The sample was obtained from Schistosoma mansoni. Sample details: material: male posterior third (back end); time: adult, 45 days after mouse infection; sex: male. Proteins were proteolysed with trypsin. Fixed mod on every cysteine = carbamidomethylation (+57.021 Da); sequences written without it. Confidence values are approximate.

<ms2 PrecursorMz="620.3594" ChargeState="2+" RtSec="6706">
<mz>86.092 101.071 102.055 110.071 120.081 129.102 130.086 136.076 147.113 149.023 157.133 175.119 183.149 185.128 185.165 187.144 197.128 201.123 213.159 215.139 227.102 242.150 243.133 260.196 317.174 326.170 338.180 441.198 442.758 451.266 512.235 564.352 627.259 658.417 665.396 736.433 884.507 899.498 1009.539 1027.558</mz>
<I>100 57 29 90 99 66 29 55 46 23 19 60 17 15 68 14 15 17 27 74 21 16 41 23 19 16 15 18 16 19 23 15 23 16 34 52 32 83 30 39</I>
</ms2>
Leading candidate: VLQYATILYR
Conf.: almost certain
Formula: C59H94N14O15
Theoretical neutral mass: 1238.7023 Da
Precursor mass error: +1.6 ppm
Intensity explained: 38%
Bond coverage: 8 of 9
Protein: 26S proteasome non-ATPase regulatory subunit 2 (A0A3Q0KB89)
Taxon: Schistosoma mansoni
Assignments: y7 at 899.50, a2 at 185.17, y1 at 175.12, immonium Q at 101.07, immonium Y at 136.08, y6 at 736.43, y8 at 1027.56, y5 at 665.40, y8-H2O at 1009.54, b2 at 213.16, y3 at 451.27, y4 at 564.35, y2 at 338.18